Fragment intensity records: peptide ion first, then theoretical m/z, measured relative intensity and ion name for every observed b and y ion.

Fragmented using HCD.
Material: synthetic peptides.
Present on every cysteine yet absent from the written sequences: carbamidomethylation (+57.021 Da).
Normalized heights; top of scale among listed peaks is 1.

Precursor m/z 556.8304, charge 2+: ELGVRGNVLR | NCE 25
175.12[0.433] y1, 243.13[0.036] b2
288.20[0.033] y2, 300.16[0.016] b3
387.27[0.011] y3, 413.23[0.023] b8^2+
435.77[0.037] y8^2+, 469.77[0.012] b9^2+
492.31[1.000] y9^2+, 555.32[0.053] b5
558.34[0.147] y5, 726.39[0.032] b7
825.46[0.084] b8, 938.54[0.293] b9

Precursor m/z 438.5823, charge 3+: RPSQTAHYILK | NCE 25
147.11[0.363] y1, 254.16[0.072] b2
260.20[0.126] y2, 285.65[0.048] b5^2+
337.21[0.195] y5^2+, 341.19[0.022] b3
372.72[0.060] y6^2+, 373.28[0.066] y3
389.70[0.498] b7^2+, 423.25[0.016] y7^2+
469.25[0.119] b4, 471.23[1.000] b8^2+
527.78[0.994] b9^2+, 536.34[0.243] y4
570.30[0.198] b5, 579.32[0.067] y10^2+
584.32[0.375] b10^2+, 641.34[0.313] b6
673.40[0.382] y5, 744.44[0.108] y6
778.40[0.112] b7, 845.49[0.058] y7

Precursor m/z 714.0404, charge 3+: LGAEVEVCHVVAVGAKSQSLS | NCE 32
106.05[0.121] y1, 110.07[0.669] immonium H
171.11[1.000] b2, 242.15[0.566] b3
371.19[0.435] b4, 470.26[0.078] b5
498.23[0.259] b9^2+, 547.77[0.380] b10^2+
597.30[0.115] b11^2+, 599.30[0.276] b6
649.35[0.130] y6, 682.36[0.140] b13^2+
720.39[0.128] y7, 771.41[0.128] y15^2+
777.41[0.750] y8, 835.93[0.228] y16^2+
858.40[0.123] b8, 876.48[0.355] y9
885.46[0.313] y17^2+, 947.52[0.461] y10
985.50[0.119] y19^2+, 995.46[0.116] b9
1014.01[0.496] y20^2+, 1046.58[0.382] y11
1094.53[0.121] b10, 1264.64[0.101] b12

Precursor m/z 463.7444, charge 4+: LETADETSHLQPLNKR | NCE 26
175.12[0.032] y1, 243.13[0.259] b2
303.21[0.006] y2, 314.20[0.058] y5^2+
335.87[0.012] y8^3+, 344.18[0.015] b3
398.56[0.011] y10^3+, 417.26[0.056] y3
434.77[0.024] y7^2+, 441.58[0.018] y11^3+
479.92[0.069] y12^3+, 492.72[0.005] b9^2+
503.30[0.068] y8^2+, 503.60[0.110] y13^3+
530.34[0.012] y4, 537.28[0.235] y14^3+
546.82[0.101] y9^2+, 580.30[0.009] y15^3+
597.34[0.211] y10^2+, 613.29[0.014] b11^2+
627.39[0.254] y5, 661.86[0.217] y11^2+
719.38[1.000] y12^2+, 754.89[0.323] y13^2+
805.42[0.028] y14^2+, 868.54[0.036] y7
984.43[0.005] b9

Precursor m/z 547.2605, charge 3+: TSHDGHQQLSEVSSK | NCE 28
147.11[0.192] y1, 161.09[0.256] y3^2+
189.09[0.283] b2, 234.14[0.189] y2
318.13[0.119] b6^2+, 321.18[0.226] y3
326.15[0.188] b3, 382.16[0.569] b7^2+
420.25[0.261] y4, 439.23[0.034] y8^2+
441.17[0.147] b4, 446.19[0.906] b8^2+
502.73[0.539] b9^2+, 546.25[0.111] b10^2+
549.29[0.155] y5, 571.79[0.065] y10^2+
600.30[0.330] y11^2+, 610.77[0.315] b11^2+
635.25[0.454] b6, 636.32[0.760] y6
657.82[0.617] y12^2+, 660.30[0.109] b12^2+
703.82[0.108] b13^2+, 726.35[1.000] y13^2+
747.33[0.040] b14^2+, 749.40[0.526] y7
763.31[0.097] b7, 769.86[0.165] y14^2+
877.46[0.312] y8, 891.37[0.035] b8
1005.52[0.056] y9

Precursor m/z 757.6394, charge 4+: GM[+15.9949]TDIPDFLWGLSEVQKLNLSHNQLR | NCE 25
175.12[0.018] y1, 205.06[0.203] b2
306.11[0.072] b3, 421.14[0.084] b4
530.30[0.014] y4, 534.22[0.153] b5
593.67[0.016] y15^3+, 611.85[0.015] y10^2+
612.67[0.026] y16^3+, 667.36[0.018] y5
674.70[0.059] y17^3+, 675.88[0.011] y11^2+
725.42[0.030] y12^2+, 754.40[0.029] y6
761.42[0.026] y19^3+, 789.94[0.035] y13^2+
799.76[0.016] y20^3+, 832.11[1.000] y21^3+
833.46[0.165] y14^2+, 869.81[0.137] y22^3+
890.00[0.042] y15^2+, 908.15[0.062] y23^3+
918.51[0.202] y16^2+, 941.83[0.180] y24^3+
1011.55[0.130] y17^2+, 1068.09[0.021] y18^2+
1247.66[0.065] y21^2+

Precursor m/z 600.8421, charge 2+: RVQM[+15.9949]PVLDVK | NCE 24
147.11[0.196] y1, 246.18[0.893] y2
361.21[0.075] y3, 364.20[0.067] b6^2+
384.24[0.013] b3, 420.74[0.028] b7^2+
474.29[0.042] y4, 478.26[0.071] b8^2+
527.79[0.041] b9^2+, 531.27[0.075] b4
670.41[0.028] y6, 727.39[0.066] b6
840.48[0.078] b7, 955.50[1.000] b8
1054.57[0.225] b9

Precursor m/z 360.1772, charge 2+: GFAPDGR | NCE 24
175.12[0.018] y1, 205.10[0.761] b2
222.61[0.570] y4^2+, 232.14[0.502] y2
258.13[0.164] y5^2+, 276.13[0.105] b3
331.67[0.002] y6^2+, 347.17[0.115] y3
444.22[1.000] y4, 515.26[0.729] y5
662.33[0.001] y6

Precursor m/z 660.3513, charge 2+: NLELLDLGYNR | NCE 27
175.12[0.033] y1, 228.13[0.869] b2
289.16[0.069] y2, 357.18[0.790] b3
425.72[0.006] y7^2+, 452.23[0.122] y3
470.26[0.365] b4, 482.27[0.019] y8^2+
509.25[0.571] y4, 546.79[0.023] y9^2+
583.34[0.068] b5, 603.33[0.024] y10^2+
622.33[0.467] y5, 698.37[0.082] b6
737.36[0.958] y6, 811.46[0.037] b7
850.44[1.000] y7, 868.48[0.018] b8
963.53[0.927] y8, 1092.57[0.921] y9

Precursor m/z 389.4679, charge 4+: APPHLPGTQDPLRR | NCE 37
169.10[0.094] b2, 175.12[0.455] y1
202.11[0.010] b4^2+, 222.66[0.009] y3^2+
262.15[0.004] y6^3+, 266.15[0.014] b3
271.18[1.000] y4^2+, 328.70[0.012] y5^2+
331.22[0.013] y2, 347.19[0.017] y9^3+
392.72[0.015] y6^2+, 403.21[0.083] b4
430.57[0.024] y11^3+, 443.25[0.047] y7^2+
444.30[0.017] y3, 471.76[0.171] y8^2+
516.29[0.017] b5, 520.29[0.654] y9^2+
541.36[0.394] y4, 576.83[0.131] y10^2+
645.36[0.026] y11^2+, 656.38[0.016] y5
693.88[0.008] y12^2+, 742.41[0.004] y13^2+
784.44[0.005] y6, 942.51[0.012] y8
1039.56[0.029] y9

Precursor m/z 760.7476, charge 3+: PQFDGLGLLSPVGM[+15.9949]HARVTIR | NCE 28
175.12[0.141] y1, 226.12[1.000] b2
373.19[0.240] b3, 488.21[0.322] b4
528.79[0.036] y9^2+, 545.24[0.083] b5
626.85[0.162] y11^2+, 658.32[0.150] b6
670.37[0.300] y12^2+, 715.34[0.053] b7
726.91[0.384] y13^2+, 783.45[0.165] y14^2+
811.96[0.868] y15^2+, 828.43[0.054] b8
868.50[0.096] y16^2+, 897.01[0.438] y17^2+
954.53[0.372] y18^2+, 1028.06[0.986] y19^2+
1092.09[0.123] y20^2+

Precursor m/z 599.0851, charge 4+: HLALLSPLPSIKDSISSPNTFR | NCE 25
175.12[0.014] y1, 251.15[0.030] b2
317.67[0.263] y5^2+, 318.20[0.023] b6^2+
322.19[0.025] y2, 361.19[0.058] y6^2+
366.72[0.141] b7^2+, 404.70[0.016] y7^2+
423.27[0.017] b8^2+, 435.27[0.055] b4
461.24[0.005] y8^2+, 516.94[0.214] y14^3+
537.28[0.038] y4, 548.36[0.120] b5
586.98[0.075] y16^3+, 615.99[0.014] y17^3+
626.32[0.013] y11^2+, 634.33[0.214] y5
635.39[0.270] b6, 682.86[0.011] y12^2+
721.36[0.058] y6, 726.38[0.051] y13^2+
736.93[0.078] b14^2+, 774.90[1.000] y14^2+
793.47[0.020] b15^2+, 808.39[0.109] y7
831.45[0.030] y15^2+, 836.99[0.013] b16^2+
845.52[0.159] b8, 879.97[0.068] y16^2+
923.49[0.015] y17^2+, 1008.51[0.009] y9
1123.54[0.013] y10, 1142.69[0.012] b11
1251.63[0.008] y11

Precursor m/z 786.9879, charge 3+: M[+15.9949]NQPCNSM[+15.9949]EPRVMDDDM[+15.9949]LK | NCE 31
147.11[0.220] y1, 260.20[0.077] y2
262.09[0.881] b2, 390.14[0.759] b3
407.23[0.146] y3, 522.26[0.113] y4
618.29[0.257] y10^2+, 637.29[0.142] y5
752.31[0.052] y6, 756.33[0.089] y12^2+
799.85[0.108] y13^2+, 856.87[0.073] y14^2+
936.88[0.146] y15^2+, 985.41[1.000] y16^2+